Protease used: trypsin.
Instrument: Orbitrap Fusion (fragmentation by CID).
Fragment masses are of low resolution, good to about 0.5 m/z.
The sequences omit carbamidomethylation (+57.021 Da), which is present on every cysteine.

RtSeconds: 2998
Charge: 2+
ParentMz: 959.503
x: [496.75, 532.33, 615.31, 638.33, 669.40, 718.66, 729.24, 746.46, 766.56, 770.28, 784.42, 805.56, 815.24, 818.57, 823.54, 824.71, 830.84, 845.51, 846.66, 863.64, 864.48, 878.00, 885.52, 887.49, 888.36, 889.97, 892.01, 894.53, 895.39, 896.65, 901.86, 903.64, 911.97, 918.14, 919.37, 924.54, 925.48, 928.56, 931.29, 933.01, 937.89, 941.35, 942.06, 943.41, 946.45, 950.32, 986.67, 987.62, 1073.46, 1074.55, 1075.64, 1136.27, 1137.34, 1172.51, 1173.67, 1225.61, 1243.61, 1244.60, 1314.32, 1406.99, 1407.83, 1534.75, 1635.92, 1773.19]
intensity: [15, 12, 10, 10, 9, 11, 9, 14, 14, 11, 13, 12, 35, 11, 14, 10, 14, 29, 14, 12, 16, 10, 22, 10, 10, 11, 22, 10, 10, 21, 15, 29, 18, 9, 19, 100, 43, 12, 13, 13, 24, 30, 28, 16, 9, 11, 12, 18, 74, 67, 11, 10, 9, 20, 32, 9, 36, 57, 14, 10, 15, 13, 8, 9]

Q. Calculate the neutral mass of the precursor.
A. 1916.991 Da; that is (m/z − 1.00728) times 2.

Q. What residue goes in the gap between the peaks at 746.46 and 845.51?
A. Subtraction gives 99.05, which matches the residue mass of valine (V) (99.07).

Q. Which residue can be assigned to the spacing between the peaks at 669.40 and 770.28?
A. For a gap of 100.88, the match is threonine (T), with residue mass 101.05.

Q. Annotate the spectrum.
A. 532.33 = y4, 669.40 = y5 +H, 770.28 = y6 +T, 885.52 = y7 +D, 1073.46 = y9 +ST, 1172.51 = y10 +V, 1243.61 = y11 +A, 746.46 = b7, 845.51 = b8 +V, 1225.61 = y11-H2O, 846.66 = b8 13C

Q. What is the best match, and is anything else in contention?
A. LGVEIYAVSTDTHFTHK
How sure: high, 99%